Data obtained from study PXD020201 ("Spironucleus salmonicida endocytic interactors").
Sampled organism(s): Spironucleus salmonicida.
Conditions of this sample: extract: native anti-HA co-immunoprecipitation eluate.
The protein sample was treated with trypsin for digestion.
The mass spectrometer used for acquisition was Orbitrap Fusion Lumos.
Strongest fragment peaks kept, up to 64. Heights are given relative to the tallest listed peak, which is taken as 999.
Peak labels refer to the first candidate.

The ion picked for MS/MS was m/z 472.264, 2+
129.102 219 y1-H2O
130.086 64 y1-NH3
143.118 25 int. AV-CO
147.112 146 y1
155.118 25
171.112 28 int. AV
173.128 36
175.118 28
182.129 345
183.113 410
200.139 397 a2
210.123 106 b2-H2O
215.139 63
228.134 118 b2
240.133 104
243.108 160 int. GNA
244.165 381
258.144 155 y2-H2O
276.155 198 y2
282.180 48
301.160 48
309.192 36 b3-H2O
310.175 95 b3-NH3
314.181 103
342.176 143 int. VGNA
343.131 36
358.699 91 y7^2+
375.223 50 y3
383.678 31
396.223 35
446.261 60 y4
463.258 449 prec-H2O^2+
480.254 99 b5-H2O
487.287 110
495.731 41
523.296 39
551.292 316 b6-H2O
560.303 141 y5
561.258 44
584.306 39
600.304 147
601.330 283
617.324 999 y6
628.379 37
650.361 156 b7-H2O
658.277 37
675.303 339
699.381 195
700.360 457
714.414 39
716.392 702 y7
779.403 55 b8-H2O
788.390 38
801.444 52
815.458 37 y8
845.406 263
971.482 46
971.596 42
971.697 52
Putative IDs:
1. QVVGNAVEK	0.99
Modified residues: none; Elemental formula: C40H70N12O14; Explained intensity: 56%; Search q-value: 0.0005; Taxon: Spironucleus salmonicida; Observed mass: 942.513 Da; Order not shown by the fragments: none